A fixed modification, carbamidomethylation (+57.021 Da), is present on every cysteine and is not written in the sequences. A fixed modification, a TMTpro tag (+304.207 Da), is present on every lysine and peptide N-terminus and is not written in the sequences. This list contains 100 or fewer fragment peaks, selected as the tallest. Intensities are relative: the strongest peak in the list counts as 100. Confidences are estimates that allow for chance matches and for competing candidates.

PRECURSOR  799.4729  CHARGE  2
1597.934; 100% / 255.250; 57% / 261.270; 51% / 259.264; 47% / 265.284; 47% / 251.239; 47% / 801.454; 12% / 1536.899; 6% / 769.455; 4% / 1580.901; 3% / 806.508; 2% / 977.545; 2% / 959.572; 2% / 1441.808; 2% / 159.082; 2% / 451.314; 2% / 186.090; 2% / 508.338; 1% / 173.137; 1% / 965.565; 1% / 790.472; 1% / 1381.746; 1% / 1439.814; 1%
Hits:
  ATGVNTEIGK: 0.70
  other: 0.30
Neutral mass: 1596.931 Da
Peak annotations:
y1 451.314
y2 508.338
y6 965.565
parent-H2O 2+ 790.472
parent 1597.934

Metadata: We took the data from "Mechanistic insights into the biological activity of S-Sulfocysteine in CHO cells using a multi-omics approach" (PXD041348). Source organism: Cricetulus griseus. Sample details: run type: fraction series; strain: CHO-K1 GS; material: cells; extract: tryptic peptides, high pH reversed-phase fraction; fraction: fraction 3. The digestion used trypsin. Acquisition was done on timsTOF Pro.